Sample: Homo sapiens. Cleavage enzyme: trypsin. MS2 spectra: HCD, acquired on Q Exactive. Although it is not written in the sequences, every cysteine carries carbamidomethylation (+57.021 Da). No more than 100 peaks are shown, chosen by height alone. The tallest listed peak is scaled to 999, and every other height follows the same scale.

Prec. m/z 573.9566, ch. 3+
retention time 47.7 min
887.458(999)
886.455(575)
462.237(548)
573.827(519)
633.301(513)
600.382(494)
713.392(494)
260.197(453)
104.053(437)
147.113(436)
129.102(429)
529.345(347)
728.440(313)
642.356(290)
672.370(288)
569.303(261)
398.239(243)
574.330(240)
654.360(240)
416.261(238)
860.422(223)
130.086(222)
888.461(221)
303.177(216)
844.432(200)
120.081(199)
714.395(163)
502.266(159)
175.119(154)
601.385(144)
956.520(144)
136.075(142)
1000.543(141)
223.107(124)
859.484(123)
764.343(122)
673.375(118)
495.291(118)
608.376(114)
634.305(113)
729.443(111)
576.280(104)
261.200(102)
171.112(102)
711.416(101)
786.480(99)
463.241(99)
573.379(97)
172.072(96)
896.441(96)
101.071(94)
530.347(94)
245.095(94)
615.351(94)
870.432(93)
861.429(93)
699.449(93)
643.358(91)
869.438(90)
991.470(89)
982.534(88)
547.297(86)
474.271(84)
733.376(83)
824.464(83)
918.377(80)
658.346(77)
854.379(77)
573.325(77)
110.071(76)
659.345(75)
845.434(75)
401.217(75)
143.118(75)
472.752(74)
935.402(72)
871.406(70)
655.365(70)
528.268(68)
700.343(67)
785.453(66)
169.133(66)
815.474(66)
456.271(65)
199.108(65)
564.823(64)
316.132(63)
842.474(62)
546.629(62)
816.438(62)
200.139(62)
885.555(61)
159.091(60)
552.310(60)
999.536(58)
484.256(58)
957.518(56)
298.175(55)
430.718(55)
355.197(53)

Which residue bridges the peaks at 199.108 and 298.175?
A residue mass of 99.068, that of valine (V), matches the observed gap of 99.067.

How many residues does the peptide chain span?
A total of 17 residues.

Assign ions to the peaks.
104.053 is M immonium, 120.081 is F immonium, 129.102 is y1-H2O, 130.086 is y1-NH3, 147.113 is y1, 171.112 is a2, 199.108 is b2, 200.139 is y2-H2O, 223.107 is y4-NH3++, 298.175 is b3, 316.132 is int PM[Oxidation]A, 355.197 is b4, 398.239 is y4-CH4SO, 401.217 is int PVGF, 462.237 is y4, 463.241 is y4 iso1, 474.271 is a5, 484.256 is b5-H2O, 502.266 is b5, 569.303 is y6-CH4SO, 576.280 is y5, 615.351 is b6, 633.301 is y6, 634.305 is y6 iso1, 654.360 is b7-H2O, 655.365 is b7-H2O iso1, 672.370 is b7, 673.375 is b7 iso1, 700.343 is y7-CH4SO, 764.343 is y7, 785.453 is b8, 824.464 is b9-H2O, 842.474 is b9, 871.406 is y9-CH4SO, 918.377 is y9-NH3, 935.402 is y9, 956.520 is b10, 957.518 is b10 iso1

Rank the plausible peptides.
TPVGFIGLGNMGNPM[Oxidation]AK
Chance of being right: 0.99

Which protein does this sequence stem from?
3-hydroxyisobutyrate dehydrogenase, mitochondrial (HIBADH, P31937), residues 40 to 56.